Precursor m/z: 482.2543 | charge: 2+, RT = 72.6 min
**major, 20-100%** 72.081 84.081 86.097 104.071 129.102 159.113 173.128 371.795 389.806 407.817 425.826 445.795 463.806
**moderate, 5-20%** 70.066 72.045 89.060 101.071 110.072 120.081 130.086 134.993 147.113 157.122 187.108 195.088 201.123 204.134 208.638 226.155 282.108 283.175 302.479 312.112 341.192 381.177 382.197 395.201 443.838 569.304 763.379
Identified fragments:
* 72.081 = imm. V
* 84.081 = imm. K-NH3
* 86.097 = imm. L/I
* 110.072 = imm. H
* 129.102 = y1-H2O
* 130.086 = y1-NH3
* 147.113 = y1
* 173.128 = a2
* 187.108 = y2-NH3
* 201.123 = b2
* 204.134 = y2
* 341.192 = y3
* 382.197 = y7 2+
* 395.201 = b4
* 569.304 = y5
* 763.379 = y7
Proposed sequence: TVGHIDHGK
Estimated probability: 85%
Not ruled out: something else (15%)
Mods: none
Formula: C41H66N14O13
Monoisotopic mass: 962.4934 Da
Explained intensity: 40%
Bonds covered: 5 of 8
Protein: Elongation factor Tu (tuf, A0A2Z6AV83)
Position in protein: 17-25
Species: Desulfovibrio ferrophilus
Termini: one end was not made by the enzyme

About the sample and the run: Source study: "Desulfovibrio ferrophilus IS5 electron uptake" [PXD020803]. The material is from Desulfovibrio ferrophilus. Conditions of this sample: strain: IS5; material: whole cells. Proteins were proteolysed with trypsin. Acquisition instrument: Q Exactive HF.